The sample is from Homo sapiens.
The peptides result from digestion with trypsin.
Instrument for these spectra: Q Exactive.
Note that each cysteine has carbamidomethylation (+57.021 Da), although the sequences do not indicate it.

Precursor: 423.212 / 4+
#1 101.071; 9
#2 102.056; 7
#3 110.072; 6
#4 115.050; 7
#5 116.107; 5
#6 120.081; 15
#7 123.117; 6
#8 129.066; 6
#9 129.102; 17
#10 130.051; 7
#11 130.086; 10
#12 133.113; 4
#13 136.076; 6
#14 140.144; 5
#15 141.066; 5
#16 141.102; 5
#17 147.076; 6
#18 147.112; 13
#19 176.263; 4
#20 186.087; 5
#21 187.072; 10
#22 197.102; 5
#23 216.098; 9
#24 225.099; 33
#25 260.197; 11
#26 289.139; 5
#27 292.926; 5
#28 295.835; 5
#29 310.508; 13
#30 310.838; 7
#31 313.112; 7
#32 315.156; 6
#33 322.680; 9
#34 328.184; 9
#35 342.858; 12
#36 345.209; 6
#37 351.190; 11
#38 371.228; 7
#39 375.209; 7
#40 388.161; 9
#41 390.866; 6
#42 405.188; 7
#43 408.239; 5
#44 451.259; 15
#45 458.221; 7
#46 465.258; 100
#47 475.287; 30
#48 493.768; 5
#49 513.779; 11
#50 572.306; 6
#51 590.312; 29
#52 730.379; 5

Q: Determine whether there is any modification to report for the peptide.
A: Affirmative: a diglycine remnant of ubiquitin on K4.

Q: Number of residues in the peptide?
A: It has 14 residues.

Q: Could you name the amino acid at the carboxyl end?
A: Lysine, written K.

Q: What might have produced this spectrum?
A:
1. SHYK[GG]VGENADSQIK (99%)

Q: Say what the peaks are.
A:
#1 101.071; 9 [imm. Q]
#2 102.056; 7 [imm. E]
#3 110.072; 6 [imm. H]
#4 115.050; 7 [?]
#5 116.107; 5 [?]
#6 120.081; 15 [?]
#7 123.117; 6 [?]
#8 129.066; 6 [?]
#9 129.102; 17 [y1-H2O]
#10 130.051; 7 [?]
#11 130.086; 10 [y1-NH3]
#12 133.113; 4 [?]
#13 136.076; 6 [imm. Y]
#14 140.144; 5 [?]
#15 141.066; 5 [?]
#16 141.102; 5 [?]
#17 147.076; 6 [?]
#18 147.112; 13 [y1]
#19 176.263; 4 [?]
#20 186.087; 5 [?]
#21 187.072; 10 [?]
#22 197.102; 5 [a2]
#23 216.098; 9 [?]
#24 225.099; 33 [b2]
#25 260.197; 11 [y2]
#26 289.139; 5 [?]
#27 292.926; 5 [?]
#28 295.835; 5 [?]
#29 310.508; 13 [?]
#30 310.838; 7 [?]
#31 313.112; 7 [?]
#32 315.156; 6 [?]
#33 322.680; 9 [?]
#34 328.184; 9 [?]
#35 342.858; 12 [?]
#36 345.209; 6 [?]
#37 351.190; 11 [?]
#38 371.228; 7 [y3-NH3]
#39 375.209; 7 [?]
#40 388.161; 9 [b3]
#41 390.866; 6 [?]
#42 405.188; 7 [?]
#43 408.239; 5 [?]
#44 451.259; 15 [?]
#45 458.221; 7 [b7++]
#46 465.258; 100 [?]
#47 475.287; 30 [y4]
#48 493.768; 5 [?]
#49 513.779; 11 [?]
#50 572.306; 6 [y5-H2O]
#51 590.312; 29 [y5]
#52 730.379; 5 [?]

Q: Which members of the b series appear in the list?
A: b2, b3 and b7.

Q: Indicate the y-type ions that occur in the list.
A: y1, y2, y4 and y5.